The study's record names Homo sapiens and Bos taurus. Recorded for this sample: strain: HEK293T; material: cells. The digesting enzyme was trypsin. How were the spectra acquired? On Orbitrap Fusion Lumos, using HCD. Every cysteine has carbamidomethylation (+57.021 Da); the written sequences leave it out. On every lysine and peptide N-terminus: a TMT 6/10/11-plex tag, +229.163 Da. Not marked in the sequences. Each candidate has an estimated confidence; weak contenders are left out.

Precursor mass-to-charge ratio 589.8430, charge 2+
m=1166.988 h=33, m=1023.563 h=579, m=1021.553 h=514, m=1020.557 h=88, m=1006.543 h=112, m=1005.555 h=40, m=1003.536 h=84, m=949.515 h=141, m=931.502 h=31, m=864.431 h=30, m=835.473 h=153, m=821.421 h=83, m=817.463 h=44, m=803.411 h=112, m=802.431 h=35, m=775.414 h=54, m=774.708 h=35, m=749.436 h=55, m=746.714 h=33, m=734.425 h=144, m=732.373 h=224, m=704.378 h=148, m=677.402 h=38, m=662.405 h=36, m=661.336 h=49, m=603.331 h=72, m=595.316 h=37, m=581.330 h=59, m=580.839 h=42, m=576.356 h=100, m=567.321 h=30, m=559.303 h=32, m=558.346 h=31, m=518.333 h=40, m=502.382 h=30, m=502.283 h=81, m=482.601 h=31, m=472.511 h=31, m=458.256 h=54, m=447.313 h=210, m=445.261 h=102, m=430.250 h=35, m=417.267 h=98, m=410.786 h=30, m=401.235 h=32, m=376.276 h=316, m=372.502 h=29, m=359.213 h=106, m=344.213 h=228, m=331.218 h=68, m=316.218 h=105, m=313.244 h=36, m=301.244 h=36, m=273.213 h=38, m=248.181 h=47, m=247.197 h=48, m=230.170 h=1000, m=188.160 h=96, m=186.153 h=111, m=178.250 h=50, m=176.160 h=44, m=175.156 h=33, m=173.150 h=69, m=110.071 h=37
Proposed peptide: NTGTEAK
Assignment confidence: 99%
Other possibilities: none
PTMs: only the fixed ones; Molecular formula: C44[13C]8H89N11[15N]2O17; Calculated mass: 1177.6708 Da; Mass error: +0.5 ppm; Share of listed intensity explained: 51%; Measured neutral mass: 1177.671 Da; Residues whose order the peaks leave open: none
What each peak is:
| m/z | ion |
|---|---|
| 230.17 | tag ion |
| 376.28 | y1+ |
| 344.21 | b1+ |
| 732.37 | b5+ |
| 447.31 | y2+ |
| 835.47 | y6+ |
| 704.38 | a5+ |
| 734.43 | y5+ |
| 803.41 | b6+ |
| 316.22 | a1+ |
| 445.26 | b2+ |
| 576.36 | y3+ |
| 417.27 | a2+ |
| 502.28 | b3+ |
| 603.33 | b4+ |
| 581.33 | precursor-NH3++ |
| 775.41 | a6+ |
| 817.46 | y6-H2O+ |
| 580.84 | precursor-H2O++ |
| 677.40 | y4+ |
| 558.35 | y3-H2O+ |